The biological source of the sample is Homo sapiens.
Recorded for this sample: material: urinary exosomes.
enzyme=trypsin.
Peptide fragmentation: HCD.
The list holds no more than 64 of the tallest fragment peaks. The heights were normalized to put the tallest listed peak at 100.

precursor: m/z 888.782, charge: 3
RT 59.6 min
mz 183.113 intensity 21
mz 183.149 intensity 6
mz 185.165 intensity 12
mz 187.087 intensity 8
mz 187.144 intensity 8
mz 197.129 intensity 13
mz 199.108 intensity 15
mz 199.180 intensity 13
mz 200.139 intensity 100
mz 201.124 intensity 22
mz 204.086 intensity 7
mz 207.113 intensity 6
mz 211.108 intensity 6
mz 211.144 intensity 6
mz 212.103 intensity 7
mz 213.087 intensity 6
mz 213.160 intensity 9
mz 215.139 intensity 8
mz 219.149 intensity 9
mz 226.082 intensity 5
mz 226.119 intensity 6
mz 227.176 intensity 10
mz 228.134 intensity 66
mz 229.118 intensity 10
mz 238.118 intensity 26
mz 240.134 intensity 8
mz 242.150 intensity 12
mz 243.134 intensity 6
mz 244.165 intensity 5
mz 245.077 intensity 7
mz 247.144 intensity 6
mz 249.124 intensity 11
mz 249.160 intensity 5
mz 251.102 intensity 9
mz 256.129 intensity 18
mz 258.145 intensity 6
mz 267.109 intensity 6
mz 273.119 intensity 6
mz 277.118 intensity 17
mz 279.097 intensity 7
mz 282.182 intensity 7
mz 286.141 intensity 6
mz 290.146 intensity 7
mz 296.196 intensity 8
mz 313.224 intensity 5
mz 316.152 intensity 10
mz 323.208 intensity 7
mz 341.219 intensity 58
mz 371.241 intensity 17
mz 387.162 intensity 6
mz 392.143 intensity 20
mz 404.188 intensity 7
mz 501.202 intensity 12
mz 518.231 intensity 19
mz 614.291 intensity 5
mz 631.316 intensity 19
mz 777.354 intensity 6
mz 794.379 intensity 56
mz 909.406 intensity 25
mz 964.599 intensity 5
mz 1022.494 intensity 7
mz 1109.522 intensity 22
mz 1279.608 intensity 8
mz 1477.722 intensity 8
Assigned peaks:
  183.113 internal LS-18
  185.165 internal LV-28
  199.108 internal PT
  199.180 internal IL-28
  200.139 a2
  201.124 internal LS
  211.108 b2-17
  213.160 internal LV
  219.149 internal VF-28
  227.176 internal IL
  228.134 b2
  229.118 internal DL
  238.118 internal PTG-18
  240.134 internal GLS-18
  245.077 internal ED
  247.144 internal VF
  249.124 internal FE-28
  251.102 internal DY-28
  256.129 internal PTG
  258.145 internal GLS
  273.119 y2-17
  277.118 internal FE
  279.097 internal DY
  286.141 internal DLG
  290.146 y2
  313.224 a3
  316.152 internal SID
  323.208 b3-18
  341.219 b3
  387.162 y3-17
  392.143 internal FED
  404.188 y3
  501.202 y4-17
  518.231 y4
  614.291 y5-17
  631.316 y5
  777.354 y6-17
  794.379 y6
  909.406 y7
  1022.494 y8
  1109.522 y9
  1477.722 y13
Interpretation: NILVFEDLGWPTGLSIDYLNNDR (near certain, 99%)
Modifications: none
Share of listed intensity explained: 81%
Bond coverage: 11 of 22
Source protein: Low-density lipoprotein receptor-related protein 2 (LRP2, P98164)
Protein's organism: Homo sapiens
Precursor neutral mass: 2663.324 Da